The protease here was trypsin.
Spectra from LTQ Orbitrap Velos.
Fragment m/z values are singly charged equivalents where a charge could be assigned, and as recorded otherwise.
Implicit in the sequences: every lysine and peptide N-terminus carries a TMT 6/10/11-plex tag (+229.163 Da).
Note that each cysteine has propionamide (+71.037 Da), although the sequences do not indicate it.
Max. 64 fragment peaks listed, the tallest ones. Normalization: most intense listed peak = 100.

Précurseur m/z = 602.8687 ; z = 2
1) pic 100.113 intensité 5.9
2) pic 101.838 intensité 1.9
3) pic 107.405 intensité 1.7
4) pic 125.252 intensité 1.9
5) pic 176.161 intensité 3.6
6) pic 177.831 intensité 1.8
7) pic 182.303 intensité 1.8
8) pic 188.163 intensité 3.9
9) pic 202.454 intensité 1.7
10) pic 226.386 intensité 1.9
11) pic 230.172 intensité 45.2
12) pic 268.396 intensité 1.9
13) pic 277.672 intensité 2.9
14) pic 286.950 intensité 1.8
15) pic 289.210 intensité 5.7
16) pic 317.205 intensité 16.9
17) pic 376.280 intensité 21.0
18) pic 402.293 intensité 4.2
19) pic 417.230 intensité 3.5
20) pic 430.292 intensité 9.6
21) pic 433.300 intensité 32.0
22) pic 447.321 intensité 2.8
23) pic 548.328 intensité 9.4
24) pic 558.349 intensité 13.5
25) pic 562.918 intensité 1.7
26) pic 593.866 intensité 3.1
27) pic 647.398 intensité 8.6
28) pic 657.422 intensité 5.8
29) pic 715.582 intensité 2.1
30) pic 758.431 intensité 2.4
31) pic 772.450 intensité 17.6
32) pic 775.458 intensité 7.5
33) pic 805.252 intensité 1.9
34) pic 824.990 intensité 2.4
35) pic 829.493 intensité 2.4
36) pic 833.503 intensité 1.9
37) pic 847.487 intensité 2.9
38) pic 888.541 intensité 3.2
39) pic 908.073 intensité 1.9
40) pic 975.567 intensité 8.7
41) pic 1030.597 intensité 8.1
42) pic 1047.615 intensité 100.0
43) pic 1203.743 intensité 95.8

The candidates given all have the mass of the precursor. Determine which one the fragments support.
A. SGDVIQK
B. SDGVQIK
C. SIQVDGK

C, that is, SIQVDGK.

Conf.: 0.95
Peak annotations:
  230.17 tag ion
  289.21 a1
  317.21 b1
  376.28 y1
  402.29 a2
  430.29 b2
  433.30 y2
  548.33 y3
  558.35 b3
  593.87 p-H2O^2
  647.40 y4
  657.42 b4
  758.43 y5-NH3
  772.45 b5
  775.46 y5
  888.54 y6